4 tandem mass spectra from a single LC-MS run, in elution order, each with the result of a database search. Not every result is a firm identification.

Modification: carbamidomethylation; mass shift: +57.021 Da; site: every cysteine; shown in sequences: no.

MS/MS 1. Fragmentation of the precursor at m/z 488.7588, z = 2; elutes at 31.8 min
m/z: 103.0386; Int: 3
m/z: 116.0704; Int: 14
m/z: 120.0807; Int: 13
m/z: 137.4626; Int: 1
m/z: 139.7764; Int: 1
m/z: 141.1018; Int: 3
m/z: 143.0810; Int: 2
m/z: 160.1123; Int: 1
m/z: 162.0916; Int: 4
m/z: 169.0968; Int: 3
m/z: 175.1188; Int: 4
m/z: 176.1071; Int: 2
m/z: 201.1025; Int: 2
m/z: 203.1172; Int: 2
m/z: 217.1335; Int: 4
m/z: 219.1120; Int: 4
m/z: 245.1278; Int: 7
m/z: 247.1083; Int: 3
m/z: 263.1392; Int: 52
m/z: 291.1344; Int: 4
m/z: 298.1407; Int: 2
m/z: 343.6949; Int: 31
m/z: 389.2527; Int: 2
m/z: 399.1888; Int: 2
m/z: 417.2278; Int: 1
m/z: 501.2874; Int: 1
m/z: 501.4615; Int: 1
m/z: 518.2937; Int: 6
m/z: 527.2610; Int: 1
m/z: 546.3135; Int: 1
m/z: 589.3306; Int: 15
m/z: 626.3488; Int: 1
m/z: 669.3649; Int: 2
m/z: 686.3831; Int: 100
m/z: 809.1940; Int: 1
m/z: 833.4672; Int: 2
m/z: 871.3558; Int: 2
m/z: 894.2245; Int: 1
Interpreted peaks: {"175.1188": "y1", "389.2527": "y3", "518.2937": "y4", "589.3306": "y5", "686.3831": "y6", "343.6949": "y6(2+)", "417.2278": "y7(2+)", "291.1344": "b2", "116.0704": "a1", "263.1392": "a2", "141.1018": "int(PA-CO)", "169.0968": "int(PA)", "217.1335": "int(FP-CO)", "245.1278": "int(FP)", "298.1407": "int(PAE)", "399.1888": "int(PAET)", "120.0807": "imm(F)"}
Best candidate: (ac)-TFPAETIR (99%)
PTMs: acetylation on the N-terminus; Formula: C44H69N11O14; Calculated mass: 975.5025 Da; Error: +0.5 ppm

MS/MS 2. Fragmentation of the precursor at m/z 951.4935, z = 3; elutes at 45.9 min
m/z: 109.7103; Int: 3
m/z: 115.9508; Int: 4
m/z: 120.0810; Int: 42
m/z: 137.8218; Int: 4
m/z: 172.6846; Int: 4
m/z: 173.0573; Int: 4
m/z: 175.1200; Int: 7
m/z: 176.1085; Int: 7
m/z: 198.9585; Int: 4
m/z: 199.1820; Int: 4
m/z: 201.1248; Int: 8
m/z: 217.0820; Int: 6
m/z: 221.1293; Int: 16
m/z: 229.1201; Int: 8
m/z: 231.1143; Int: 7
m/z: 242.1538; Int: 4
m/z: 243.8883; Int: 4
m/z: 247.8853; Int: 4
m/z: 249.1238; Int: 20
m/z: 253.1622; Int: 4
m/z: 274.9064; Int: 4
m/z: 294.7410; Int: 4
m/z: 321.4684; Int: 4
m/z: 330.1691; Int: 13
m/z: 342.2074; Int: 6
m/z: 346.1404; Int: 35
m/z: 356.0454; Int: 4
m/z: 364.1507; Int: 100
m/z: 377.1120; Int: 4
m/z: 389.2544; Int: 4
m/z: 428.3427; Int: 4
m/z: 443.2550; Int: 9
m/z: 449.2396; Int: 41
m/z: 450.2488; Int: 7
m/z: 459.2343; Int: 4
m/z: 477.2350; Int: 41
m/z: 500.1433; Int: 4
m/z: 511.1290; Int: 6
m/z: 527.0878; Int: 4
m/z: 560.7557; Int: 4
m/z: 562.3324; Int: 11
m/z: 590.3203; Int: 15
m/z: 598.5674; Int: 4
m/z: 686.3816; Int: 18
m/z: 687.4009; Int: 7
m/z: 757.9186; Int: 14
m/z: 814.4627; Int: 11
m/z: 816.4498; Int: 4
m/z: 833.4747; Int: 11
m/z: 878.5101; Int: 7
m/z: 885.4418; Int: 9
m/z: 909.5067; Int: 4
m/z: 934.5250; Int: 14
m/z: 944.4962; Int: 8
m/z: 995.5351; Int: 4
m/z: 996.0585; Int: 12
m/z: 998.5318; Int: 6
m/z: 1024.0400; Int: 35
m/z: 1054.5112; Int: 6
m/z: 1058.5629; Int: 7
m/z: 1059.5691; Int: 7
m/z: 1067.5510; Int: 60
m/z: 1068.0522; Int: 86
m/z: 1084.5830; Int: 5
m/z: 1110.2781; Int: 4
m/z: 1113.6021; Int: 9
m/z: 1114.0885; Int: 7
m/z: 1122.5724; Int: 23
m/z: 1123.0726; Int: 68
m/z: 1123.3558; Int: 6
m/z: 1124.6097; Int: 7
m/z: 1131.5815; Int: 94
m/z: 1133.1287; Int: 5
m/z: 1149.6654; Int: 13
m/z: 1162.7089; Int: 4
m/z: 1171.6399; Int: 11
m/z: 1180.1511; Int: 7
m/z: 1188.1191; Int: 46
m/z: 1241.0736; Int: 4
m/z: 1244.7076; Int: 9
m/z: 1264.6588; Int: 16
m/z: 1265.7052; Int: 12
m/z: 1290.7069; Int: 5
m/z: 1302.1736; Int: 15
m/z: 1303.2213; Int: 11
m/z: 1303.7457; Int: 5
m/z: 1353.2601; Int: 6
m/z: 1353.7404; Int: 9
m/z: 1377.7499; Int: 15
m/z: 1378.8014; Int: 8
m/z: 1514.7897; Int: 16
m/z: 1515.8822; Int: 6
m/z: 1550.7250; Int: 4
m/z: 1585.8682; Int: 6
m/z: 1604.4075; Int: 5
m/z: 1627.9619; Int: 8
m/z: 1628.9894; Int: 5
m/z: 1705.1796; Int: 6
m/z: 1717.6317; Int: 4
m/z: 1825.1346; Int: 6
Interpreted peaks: {"175.1200": "y1", "389.2544": "y3", "686.3816": "y6", "1264.6588": "y11", "1377.7499": "y12", "1514.7897": "y13", "995.5351": "y17(2+)", "1024.0400": "y18(2+)", "1067.5510": "y19(2+)", "1131.5815": "y20(2+)", "1188.1191": "y21(2+)", "1302.1736": "y23(2+)", "249.1238": "b2", "364.1507": "b3", "477.2350": "b4", "590.3203": "b5", "459.2343": "y8-NH3(2+)", "1058.5629": "y19-H2O(2+)", "1122.5724": "y20-H2O(2+)", "231.1143": "b2-H2O", "346.1404": "b3-H2O", "1123.0726": "b20-H2O(2+)", "221.1293": "a2", "449.2396": "a4", "201.1248": "int(DL-CO)", "217.0820": "int(TD)", "229.1201": "int(DL)", "330.1691": "int(TDL)", "120.0810": "imm(F)", "1068.0522": "y19(2+) isotope"}
Best candidate: FTDLIQSGSFQLHLDSKTFPAETIR selected as M+1 (90%)
PTMs: none; Formula: C129H199N33O40; Calculated mass: 2850.4552 Da

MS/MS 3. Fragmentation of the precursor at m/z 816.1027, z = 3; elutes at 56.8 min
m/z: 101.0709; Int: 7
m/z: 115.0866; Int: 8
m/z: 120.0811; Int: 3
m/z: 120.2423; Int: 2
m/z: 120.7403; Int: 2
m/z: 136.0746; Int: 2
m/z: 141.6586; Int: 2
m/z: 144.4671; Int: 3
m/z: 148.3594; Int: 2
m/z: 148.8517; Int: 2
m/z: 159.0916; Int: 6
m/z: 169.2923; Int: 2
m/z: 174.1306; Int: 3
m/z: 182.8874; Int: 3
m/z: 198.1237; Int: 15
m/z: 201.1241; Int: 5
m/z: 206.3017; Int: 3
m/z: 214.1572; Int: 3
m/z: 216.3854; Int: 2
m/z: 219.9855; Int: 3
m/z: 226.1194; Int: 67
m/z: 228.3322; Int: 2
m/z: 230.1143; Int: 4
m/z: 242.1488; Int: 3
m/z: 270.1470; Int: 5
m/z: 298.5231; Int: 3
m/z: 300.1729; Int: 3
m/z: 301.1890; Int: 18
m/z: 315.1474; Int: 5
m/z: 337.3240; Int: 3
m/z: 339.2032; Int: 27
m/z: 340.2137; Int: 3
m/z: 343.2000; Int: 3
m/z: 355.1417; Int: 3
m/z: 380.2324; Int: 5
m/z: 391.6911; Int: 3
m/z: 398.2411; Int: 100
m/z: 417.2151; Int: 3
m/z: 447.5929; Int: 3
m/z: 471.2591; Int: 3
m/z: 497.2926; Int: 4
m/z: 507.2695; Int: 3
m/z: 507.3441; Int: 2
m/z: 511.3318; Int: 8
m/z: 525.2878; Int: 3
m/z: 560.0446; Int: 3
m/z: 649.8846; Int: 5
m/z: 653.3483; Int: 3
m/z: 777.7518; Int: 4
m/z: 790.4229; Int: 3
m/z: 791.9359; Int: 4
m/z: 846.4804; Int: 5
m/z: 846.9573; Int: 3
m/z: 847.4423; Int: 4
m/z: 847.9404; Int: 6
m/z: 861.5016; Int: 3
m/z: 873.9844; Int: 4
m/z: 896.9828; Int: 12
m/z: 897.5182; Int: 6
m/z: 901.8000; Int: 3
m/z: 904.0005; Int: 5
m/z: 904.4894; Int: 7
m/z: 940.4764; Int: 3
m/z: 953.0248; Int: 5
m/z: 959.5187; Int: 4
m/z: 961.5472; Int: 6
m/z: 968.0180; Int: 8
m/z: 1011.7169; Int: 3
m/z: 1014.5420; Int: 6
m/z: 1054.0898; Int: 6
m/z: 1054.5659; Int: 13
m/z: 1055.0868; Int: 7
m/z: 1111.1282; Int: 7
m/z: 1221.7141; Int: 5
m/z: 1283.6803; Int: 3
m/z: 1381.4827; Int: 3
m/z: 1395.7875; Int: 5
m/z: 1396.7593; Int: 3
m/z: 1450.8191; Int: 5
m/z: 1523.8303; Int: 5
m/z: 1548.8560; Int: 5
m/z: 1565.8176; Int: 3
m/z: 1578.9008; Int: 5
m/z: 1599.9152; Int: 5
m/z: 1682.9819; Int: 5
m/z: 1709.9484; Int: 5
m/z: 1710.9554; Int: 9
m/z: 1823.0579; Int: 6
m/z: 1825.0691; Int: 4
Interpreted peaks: {"301.1890": "y3", "398.2411": "y4", "511.3318": "y5", "790.4229": "y14(2+)", "846.9573": "y15(2+)", "1054.5659": "y18(2+)", "226.1194": "b2", "339.2032": "b3", "525.2878": "b4", "653.3483": "b5", "1565.8176": "b13", "847.4423": "b14(2+)", "380.2324": "y4-H2O", "953.0248": "y17-NH3(2+)", "507.2695": "b4-H2O", "198.1237": "a2", "497.2926": "a4", "230.1143": "int(QT)", "300.1729": "int(LW)", "315.1474": "int(WQ)", "343.2000": "int(QTI)", "471.2591": "int(QTIQ)", "101.0709": "imm(Q)", "120.0811": "imm(F)", "159.0916": "imm(W)", "847.9404": "b14(2+) isotope"}
Best candidate: PQLWQTIQTQGHFQLQ(deam)LPPGK (40%); else PQLWQTIQTQGHFQ(deam)LQLPPGK (20%); else PQLWQTIQTQ(deam)GHFQLQLPPGK (15%); else PQLWQTIQ(deam)TQGHFQLQLPPGK (15%)
The doubt is over which residue is modified.

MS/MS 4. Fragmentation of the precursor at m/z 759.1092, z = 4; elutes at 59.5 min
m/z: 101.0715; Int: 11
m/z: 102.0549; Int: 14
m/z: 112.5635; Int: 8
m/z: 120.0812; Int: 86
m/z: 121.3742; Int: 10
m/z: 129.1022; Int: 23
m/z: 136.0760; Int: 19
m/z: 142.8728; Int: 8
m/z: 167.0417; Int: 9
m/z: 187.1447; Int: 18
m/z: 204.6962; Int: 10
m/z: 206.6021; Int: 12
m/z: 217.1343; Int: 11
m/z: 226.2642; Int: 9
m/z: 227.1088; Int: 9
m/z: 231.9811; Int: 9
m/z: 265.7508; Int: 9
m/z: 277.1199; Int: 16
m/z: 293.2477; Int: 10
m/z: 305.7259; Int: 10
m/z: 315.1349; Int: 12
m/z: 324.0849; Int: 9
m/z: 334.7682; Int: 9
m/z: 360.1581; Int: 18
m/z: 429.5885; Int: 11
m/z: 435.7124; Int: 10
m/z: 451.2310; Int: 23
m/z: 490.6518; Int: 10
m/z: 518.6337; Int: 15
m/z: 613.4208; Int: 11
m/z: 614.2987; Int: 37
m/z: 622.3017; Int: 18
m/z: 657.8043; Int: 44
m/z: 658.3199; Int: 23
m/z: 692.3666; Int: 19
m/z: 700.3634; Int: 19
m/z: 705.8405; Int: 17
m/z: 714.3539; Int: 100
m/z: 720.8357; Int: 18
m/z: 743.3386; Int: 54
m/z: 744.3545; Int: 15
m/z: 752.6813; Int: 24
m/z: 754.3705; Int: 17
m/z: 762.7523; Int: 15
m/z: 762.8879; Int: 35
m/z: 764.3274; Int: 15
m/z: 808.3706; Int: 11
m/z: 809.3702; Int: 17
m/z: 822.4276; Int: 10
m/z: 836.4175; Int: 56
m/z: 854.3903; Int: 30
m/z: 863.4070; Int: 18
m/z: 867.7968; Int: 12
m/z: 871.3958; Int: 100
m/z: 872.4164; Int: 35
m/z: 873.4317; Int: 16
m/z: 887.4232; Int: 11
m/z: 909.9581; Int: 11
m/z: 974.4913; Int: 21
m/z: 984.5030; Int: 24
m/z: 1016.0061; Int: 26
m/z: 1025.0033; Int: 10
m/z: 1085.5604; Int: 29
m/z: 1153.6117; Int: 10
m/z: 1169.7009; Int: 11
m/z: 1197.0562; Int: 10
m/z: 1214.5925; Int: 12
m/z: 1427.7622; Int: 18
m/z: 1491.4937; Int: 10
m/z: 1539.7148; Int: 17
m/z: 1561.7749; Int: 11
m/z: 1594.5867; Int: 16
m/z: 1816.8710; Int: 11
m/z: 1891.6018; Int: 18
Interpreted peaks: {"451.2310": "y3", "614.2987": "y4", "743.3386": "y5", "871.3958": "y6", "984.5030": "y7", "1214.5925": "y9", "1085.5604": "y17(2+)", "764.3274": "b6", "863.4070": "b7", "657.8043": "b11(2+)", "714.3539": "b12(2+)", "762.8879": "b13(2+)", "836.4175": "b14(2+)", "909.9581": "b15(2+)", "974.4913": "b16(2+)", "1025.0033": "b17(2+)", "854.3903": "y6-NH3", "705.8405": "b12-NH3(2+)", "1016.0061": "b17-H2O(2+)", "754.3705": "precursor-H2O(4+)", "277.1199": "int(FE)", "101.0715": "imm(Q)", "102.0549": "imm(E)", "120.0812": "imm(F)", "136.0760": "imm(Y)"}
Best candidate: YDKNQDVHSINLPFFETLQEYFER selected as M+1 (90%)
PTMs: none; Formula: C139H198N34O43; Calculated mass: 3031.4352 Da

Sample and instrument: Derived from Homo sapiens. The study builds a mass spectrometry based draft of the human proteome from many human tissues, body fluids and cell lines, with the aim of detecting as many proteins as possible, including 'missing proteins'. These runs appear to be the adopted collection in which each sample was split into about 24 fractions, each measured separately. Digestion enzyme: trypsin. Note that fragmentation was by HCD.